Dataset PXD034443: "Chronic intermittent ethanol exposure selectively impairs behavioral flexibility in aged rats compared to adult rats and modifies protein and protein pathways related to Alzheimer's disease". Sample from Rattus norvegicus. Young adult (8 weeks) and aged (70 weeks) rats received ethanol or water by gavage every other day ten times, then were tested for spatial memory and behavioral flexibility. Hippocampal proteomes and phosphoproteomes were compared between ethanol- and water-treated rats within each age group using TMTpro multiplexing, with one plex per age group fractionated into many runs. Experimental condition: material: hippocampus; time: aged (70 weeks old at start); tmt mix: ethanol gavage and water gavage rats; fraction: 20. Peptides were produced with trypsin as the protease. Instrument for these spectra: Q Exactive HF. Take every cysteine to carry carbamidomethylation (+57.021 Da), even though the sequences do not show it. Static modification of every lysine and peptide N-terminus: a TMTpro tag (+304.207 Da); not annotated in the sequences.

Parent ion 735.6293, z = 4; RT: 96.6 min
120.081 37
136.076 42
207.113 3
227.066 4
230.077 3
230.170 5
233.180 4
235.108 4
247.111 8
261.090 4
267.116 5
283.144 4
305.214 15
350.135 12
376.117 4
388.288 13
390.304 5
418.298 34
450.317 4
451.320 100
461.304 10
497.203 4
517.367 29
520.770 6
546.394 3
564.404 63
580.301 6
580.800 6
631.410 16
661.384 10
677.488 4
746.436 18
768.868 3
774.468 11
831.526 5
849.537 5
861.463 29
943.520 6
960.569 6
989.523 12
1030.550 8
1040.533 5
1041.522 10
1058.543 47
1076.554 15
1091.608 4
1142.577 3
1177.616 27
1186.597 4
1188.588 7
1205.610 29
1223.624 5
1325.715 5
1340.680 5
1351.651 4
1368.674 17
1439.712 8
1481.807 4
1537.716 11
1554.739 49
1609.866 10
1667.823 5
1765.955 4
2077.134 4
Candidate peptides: unidentified
Neutral mass: 2938.488 Da